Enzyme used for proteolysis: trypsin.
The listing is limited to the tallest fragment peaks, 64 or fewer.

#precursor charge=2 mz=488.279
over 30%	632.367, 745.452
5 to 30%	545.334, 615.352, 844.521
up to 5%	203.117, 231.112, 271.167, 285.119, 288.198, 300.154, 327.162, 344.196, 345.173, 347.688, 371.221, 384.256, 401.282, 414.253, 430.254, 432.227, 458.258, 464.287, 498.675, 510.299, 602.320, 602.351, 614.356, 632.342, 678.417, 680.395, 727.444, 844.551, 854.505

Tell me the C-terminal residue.
R = arginine.

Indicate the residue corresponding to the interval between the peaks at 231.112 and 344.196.
Observed 113.084, residue mass 113.084, matched to leucine or isoleucine (L/I).

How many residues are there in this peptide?
Residues: 9.

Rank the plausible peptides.
- MVISGSLLR (high, 99%)

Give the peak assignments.
203.117 [a2] | 231.112 [b2] | 288.198 [y2] | 344.196 [b3] | 345.173 [internal-ISGS] | 384.256 [y3-17] | 401.282 [y3] | 414.253 [y8-17^2] | 545.334 [y5] | 614.356 [y6-18] | 615.352 [y6-17] | 632.367 [y6] | 727.444 [y7-18] | 745.452 [y7] | 844.521 [y8]

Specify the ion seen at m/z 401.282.
The peak at m/z 401.282 comes from y3, that is, the last 3 residues (LLR), charge 1+.

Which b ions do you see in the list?
b2 and b3.

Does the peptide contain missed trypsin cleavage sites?
Zero missed sites.